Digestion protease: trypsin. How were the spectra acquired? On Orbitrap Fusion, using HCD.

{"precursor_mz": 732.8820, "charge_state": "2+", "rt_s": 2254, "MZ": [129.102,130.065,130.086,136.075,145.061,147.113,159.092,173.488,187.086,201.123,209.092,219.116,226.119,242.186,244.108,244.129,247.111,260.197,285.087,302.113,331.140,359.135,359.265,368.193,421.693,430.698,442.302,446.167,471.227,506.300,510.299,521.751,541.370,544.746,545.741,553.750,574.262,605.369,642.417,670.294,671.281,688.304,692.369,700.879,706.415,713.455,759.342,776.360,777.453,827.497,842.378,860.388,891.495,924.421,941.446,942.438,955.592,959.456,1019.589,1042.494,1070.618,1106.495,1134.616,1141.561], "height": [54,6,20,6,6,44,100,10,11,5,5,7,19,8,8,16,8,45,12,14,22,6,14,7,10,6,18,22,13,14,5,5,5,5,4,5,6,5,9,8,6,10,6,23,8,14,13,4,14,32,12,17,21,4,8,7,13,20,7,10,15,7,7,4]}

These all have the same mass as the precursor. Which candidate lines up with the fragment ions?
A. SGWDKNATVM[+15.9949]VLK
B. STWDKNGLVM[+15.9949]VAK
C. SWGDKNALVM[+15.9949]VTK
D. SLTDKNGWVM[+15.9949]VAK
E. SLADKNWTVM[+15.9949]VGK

Selected: A, SGWDKNATVM[+15.9949]VLK.

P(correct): 99%
Matched peaks:
129.102,y1-18
130.086,y1-17
145.061,b2
147.113,y1
159.092,W immonium
201.123,int. TV
219.116,int. VM[+15.9949]-28
242.186,y2-18
244.108,int. GW
244.129,int. DK
247.111,int. VM[+15.9949]
260.197,y2
302.113,int. WD
331.140,b3
359.135,int. GWD
359.265,y3
421.693,b8-18^2+
430.698,b8^2+
442.302,y4-64
446.167,b4
471.227,b9-18^2+
506.300,y4
510.299,y9^2+
541.370,y5-64
544.746,b10-18^2+
553.750,b10^2+
574.262,b5
605.369,y5
642.417,y6-64
670.294,b6-18
671.281,b6-17
688.304,b6
700.879,precursor-64^2+
706.415,y6
713.455,y7-64
759.342,b7
777.453,y7
827.497,y8-64
842.378,b8-18
860.388,b8
891.495,y8
941.446,b9-18
942.438,b9-17
955.592,y9-64
959.456,b9
1019.589,y9
1042.494,b10-64
1070.618,y10-64
1106.495,b10
1134.616,y10
1141.561,b11-64